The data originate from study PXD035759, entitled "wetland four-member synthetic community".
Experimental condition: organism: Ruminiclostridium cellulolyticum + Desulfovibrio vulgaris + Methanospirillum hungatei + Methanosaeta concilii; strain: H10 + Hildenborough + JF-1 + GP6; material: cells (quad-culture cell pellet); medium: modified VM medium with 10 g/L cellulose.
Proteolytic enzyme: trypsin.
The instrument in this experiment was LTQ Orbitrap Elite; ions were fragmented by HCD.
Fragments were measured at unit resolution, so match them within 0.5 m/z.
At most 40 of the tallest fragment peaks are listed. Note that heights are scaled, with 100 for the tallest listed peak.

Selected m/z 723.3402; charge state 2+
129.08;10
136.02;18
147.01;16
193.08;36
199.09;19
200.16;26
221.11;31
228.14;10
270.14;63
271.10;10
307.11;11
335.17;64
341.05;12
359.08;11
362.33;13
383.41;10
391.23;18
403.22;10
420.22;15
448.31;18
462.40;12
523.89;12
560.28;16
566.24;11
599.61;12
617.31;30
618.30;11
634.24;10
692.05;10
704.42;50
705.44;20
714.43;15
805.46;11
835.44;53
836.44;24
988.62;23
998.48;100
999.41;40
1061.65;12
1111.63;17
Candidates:
* GYNIYMSGPTGTGK: very strong
Mods: none; Formula: C63H96N16O21S; Monoisotopic mass: 1444.6657 Da; Mass error: +0.1 ppm; Bond coverage: 9 of 13; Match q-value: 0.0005; Source protein: endopeptidase La (Ccel_0802, B8I823); Protein positions: 55-68; Taxon: Ruminiclostridium cellulolyticum; Neutral mass: 1444.666 Da
Fragment annotation: 129.08 y1-H2O, 136.02 immonium Y, 147.01 y1, 193.08 a2, 221.11 b2, 307.11 a3, 335.17 b3, 362.33 y4, 420.22 a4, 448.31 b4, 560.28 y6, 617.31 y7, 618.30 y7 iso1, 704.42 y8, 705.44 y8 iso1, 835.44 y9, 836.44 y9 iso1, 998.48 y10, 999.41 y10 iso1, 1111.63 y11